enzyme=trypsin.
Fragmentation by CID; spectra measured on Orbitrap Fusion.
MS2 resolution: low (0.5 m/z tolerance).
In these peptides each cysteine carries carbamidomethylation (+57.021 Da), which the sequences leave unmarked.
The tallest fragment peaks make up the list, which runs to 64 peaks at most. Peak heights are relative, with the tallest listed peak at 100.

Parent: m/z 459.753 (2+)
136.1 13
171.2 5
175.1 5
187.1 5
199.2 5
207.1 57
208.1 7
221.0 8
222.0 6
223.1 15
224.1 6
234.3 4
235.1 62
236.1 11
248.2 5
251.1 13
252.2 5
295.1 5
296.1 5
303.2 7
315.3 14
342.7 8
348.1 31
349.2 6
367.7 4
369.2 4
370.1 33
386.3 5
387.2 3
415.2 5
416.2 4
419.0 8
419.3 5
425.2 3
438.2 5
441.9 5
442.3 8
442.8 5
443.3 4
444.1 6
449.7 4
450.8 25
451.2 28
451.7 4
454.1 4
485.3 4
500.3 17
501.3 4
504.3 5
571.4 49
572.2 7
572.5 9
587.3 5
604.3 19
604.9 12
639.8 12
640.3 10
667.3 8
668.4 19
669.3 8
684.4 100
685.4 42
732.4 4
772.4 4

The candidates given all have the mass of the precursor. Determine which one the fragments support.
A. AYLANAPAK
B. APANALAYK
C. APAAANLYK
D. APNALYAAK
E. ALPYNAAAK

A, which is AYLANAPAK. The counts of b and y ions that match are 12 for A, 2 for B, 1 for C, 1 for D and 2 for E.

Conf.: confident, 99%
Peak labels:
684.4	y7
235.1	b2
207.1	a2
571.4	y6
685.4	y7 iso1
348.1	b3
450.8	parent-H2O(2+)
604.3	b6
500.3	y5
315.3	y3
136.1	Y immonium
342.7	y7(2+)
572.2	y6 iso1
419.3	b4
386.3	y4
587.3	b6-NH3
772.4	b8
501.3	y5 iso1